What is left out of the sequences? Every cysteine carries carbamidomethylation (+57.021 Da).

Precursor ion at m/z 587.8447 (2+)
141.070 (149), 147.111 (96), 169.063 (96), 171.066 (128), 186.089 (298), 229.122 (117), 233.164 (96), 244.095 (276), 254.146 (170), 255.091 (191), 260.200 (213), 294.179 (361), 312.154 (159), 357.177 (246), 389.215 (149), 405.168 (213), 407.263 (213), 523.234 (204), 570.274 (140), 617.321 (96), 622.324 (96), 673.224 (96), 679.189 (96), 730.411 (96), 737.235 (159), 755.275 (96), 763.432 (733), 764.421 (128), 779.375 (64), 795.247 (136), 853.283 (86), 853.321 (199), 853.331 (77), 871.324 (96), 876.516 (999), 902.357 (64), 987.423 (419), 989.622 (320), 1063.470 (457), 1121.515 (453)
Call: ANILDQLFLK
Confidence in the match: 99%
Modified residues: none
Molecular formula: C55H91N13O15
Cleavages seen: 6 of 9
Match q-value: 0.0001
Assigned peaks: 147.111 y1, 169.063 b2-NH3, 186.089 b2, 260.200 y2, 357.177 internal-LDQ, 389.215 internal-QLF, 407.263 y3, 763.432 y6, 876.516 y7, 989.622 y8

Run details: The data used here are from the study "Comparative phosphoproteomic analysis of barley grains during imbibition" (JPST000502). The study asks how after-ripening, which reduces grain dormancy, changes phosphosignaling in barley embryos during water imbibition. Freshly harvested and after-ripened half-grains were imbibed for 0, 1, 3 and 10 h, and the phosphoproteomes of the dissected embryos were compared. Protein digestion was performed with trypsin. What were the spectra measured on? TripleTOF 5600.